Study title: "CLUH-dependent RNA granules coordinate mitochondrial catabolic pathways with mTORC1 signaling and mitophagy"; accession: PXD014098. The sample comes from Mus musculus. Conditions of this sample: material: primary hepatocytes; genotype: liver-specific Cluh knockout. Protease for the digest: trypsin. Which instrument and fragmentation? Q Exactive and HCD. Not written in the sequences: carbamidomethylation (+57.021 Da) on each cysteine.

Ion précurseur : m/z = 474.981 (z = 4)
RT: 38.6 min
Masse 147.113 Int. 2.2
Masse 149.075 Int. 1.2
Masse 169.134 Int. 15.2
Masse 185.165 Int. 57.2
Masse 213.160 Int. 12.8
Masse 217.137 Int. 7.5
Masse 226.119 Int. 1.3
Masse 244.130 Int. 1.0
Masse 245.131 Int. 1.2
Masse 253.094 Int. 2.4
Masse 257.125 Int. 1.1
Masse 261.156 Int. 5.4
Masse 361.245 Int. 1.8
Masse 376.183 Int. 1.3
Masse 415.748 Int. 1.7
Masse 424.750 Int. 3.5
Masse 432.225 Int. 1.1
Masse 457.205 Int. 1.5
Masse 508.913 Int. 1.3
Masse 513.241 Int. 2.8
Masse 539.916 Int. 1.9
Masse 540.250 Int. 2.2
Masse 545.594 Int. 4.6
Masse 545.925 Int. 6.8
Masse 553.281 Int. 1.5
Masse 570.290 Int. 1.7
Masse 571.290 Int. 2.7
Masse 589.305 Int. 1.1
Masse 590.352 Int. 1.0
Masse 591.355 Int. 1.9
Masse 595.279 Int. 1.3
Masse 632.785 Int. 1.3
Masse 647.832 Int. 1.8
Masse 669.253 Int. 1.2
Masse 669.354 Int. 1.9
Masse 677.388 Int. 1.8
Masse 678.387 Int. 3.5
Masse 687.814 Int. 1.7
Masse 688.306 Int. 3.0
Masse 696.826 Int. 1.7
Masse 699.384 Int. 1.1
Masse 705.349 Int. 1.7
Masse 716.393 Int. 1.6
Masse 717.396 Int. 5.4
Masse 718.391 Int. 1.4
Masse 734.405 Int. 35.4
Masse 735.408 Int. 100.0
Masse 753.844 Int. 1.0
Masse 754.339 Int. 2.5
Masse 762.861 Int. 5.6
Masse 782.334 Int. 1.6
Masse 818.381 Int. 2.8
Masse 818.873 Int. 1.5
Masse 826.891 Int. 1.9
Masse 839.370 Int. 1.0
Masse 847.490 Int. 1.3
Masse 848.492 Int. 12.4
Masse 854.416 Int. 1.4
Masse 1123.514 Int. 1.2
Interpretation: LMQDDNRGLGQGVHDNK, 0.90
Backbone bonds with an ion: 10 of 16 | Stretches of unproven order: N6-L9, G10-V13
Peak assignments: {"y1": 147.113, "a2": 217.137, "y2-17": 244.130, "b2": 245.131, "y4^2": 257.125, "y2": 261.156, "y3": 376.183, "y12^3": 432.225, "y14^3": 508.913, "y4": 513.241, "y16^3": 595.279, "y12^2": 647.832, "y13-17^2": 696.826, "y13^2": 705.349, "y14-17^2": 754.339, "y14^2": 762.861, "y15-17^2": 818.381, "b15^2": 818.873, "y15^2": 826.891, "y8": 854.416}
Probable second peptide in the scan: VIGSTQTIK/2 at m/z 473.78, with b2 213.160, y3 361.245, y5 590.352, y6 677.388, y7 734.405, y8 847.490